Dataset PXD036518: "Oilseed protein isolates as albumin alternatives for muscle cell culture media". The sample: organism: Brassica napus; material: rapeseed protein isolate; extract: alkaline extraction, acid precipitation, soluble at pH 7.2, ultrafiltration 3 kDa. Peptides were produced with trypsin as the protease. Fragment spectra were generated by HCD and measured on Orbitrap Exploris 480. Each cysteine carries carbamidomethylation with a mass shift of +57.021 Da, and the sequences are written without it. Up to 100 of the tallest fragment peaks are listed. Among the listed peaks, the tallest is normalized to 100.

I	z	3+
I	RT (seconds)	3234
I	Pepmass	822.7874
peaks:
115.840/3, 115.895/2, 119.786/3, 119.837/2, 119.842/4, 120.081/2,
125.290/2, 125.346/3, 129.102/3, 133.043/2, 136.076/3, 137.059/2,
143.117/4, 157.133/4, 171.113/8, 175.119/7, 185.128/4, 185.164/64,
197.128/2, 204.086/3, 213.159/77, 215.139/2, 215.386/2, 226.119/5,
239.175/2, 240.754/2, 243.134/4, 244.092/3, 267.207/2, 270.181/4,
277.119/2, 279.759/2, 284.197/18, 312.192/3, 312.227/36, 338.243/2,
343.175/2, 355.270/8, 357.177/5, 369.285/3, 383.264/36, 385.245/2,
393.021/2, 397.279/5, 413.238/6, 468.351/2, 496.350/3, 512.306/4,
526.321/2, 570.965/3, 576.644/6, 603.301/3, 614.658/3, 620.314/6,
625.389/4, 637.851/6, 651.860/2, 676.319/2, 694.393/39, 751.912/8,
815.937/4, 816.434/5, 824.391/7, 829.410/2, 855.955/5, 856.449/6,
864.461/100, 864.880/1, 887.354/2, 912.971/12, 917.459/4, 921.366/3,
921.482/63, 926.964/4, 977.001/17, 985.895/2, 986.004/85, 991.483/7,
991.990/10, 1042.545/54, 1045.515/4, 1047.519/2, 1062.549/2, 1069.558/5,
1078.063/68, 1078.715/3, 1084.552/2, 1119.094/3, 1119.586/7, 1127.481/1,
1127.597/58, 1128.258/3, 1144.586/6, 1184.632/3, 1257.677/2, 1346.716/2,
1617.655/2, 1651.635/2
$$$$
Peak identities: 175.119 y1 +R; 620.314 y5; 1062.549 y9; 637.851 y11++ +IV; 694.393 y12++ +I; 751.912 y13++ +D; 815.937 y14++ +Q; 864.461 y15++ +P; 921.482 y16++ +N; 986.004 y17++ +E; 1042.545 y18++ +I; 1078.063 y19++ +A; 1127.597 y20++ +V; 213.159 b2 +VI; 312.227 b3 +V; 383.264 b4 +A; 496.350 b5 +I; 625.389 b6 +E; 343.175 y3-NH3; 917.459 y8-NH3; 1045.515 y9-NH3; 1144.586 y10-NH3; 1257.677 y11-NH3; 855.955 y15-NH3++; 912.971 y16-NH3++; 977.001 y17-H2O++; 1069.558 y19-NH3++; 1119.094 y20-NH3++; 185.164 a2; 355.270 a4; 468.351 a5; 143.117 internal VA-CO; 157.133 internal AI-CO; 171.113 internal VA; 185.128 internal AI; 215.139 internal IE-CO; 226.119 internal PQ; 243.134 internal IE; 244.092 internal EN; 284.197 internal IVA; 357.177 internal IEN; 397.279 internal IVAI; 413.238 internal VAIE; 136.076 immonium Y; 816.434 y14++ isotope; 856.449 y15-NH3++ isotope; 1119.586 y20-NH3++ isotope
Call: VIVAIENPQDIIVQSARPYGQR (prob. 0.99)
Modifications: none
Elemental formula: C109H180N32O33
Calculated mass: 2465.3391 Da
Precursor mass error: +0.5 ppm
Explained intensity: 86%
Bonds covered: 13 of 21